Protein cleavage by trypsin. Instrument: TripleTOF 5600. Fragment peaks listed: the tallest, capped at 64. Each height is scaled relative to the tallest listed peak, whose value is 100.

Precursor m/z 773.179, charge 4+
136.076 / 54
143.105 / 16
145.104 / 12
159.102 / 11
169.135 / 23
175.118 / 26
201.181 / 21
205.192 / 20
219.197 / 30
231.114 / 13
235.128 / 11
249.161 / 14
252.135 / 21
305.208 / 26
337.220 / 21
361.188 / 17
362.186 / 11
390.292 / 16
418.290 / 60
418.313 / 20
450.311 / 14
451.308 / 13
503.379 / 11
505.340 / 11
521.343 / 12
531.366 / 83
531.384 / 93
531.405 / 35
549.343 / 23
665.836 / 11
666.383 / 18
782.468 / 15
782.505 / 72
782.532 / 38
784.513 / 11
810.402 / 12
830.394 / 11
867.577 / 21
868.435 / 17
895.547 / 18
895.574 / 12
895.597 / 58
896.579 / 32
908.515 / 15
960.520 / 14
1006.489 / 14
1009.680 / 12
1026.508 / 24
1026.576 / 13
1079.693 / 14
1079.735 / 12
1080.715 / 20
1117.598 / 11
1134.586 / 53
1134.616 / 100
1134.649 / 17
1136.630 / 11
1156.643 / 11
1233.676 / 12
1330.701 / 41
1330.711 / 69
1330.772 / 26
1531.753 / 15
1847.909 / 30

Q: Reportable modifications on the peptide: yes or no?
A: Yes. On the peptide: an iTRAQ 8-plex tag on the N-terminus and an iTRAQ 8-plex tag on K19.

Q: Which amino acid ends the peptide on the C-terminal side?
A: R = arginine.

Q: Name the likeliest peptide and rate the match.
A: (itraq8)-ILPPGLLAYLDSSDPVPEK(itraq8)DADR
Confidence in the match: 99%

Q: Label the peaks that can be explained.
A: Y immonium 136.076, y1 175.118, internal PPG 252.135, y3 361.188, b1 418.290, a2 503.379, b2 531.384, b5 782.505, y12^2 810.402, b6 895.597, y5 908.515, b8 1079.693, y7-NH3 1117.598, y7 1134.616, y8 1233.676, y9 1330.711, y14 1847.909

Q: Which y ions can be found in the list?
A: y1, y3, y5, y7, y8, y9, y12 and y14.